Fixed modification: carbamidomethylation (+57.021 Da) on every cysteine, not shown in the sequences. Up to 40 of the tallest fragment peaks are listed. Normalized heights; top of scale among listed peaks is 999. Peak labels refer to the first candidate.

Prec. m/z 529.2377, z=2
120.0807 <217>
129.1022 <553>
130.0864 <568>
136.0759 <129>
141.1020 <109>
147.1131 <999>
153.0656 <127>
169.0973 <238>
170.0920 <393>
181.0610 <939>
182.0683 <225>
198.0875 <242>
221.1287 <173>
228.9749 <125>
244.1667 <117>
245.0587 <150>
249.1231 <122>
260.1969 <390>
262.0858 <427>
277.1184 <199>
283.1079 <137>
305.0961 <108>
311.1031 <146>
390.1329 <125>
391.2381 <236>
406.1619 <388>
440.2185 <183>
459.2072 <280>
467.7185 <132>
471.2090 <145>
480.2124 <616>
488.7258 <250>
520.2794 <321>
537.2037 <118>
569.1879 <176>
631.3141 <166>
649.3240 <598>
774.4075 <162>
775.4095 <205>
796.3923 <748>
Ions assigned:
y1 147.1131
y6 796.3923
y5 649.3240
y1-NH3 130.0864
y1-H2O 129.1022
b2 262.0858
y2 260.1969
int FEE 406.1619
y4 520.2794
b2-CH4SO 198.0875
y3 391.2381
F immonium 120.0807
int FE 277.1184
y5-H2O 631.3141
b2-NH3 245.0587
int EEM 390.1329
int FE-CO 249.1231
int FEEM 537.2037
Interpretation: NM[Oxidation]FEEMLK
Match probability: 99%
Chemical formula: C45H72N10O15S2
Mass error: -1.1 ppm
Intensity explained: 56%
Bond coverage: 6 of 7

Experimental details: Sample conditions: organism: Metallosphaera javensis; material: whole cells; treatment: none (host monoculture). The proteins were cleaved with trypsin. Precursors were fragmented using HCD; instrument: Orbitrap Exploris 480.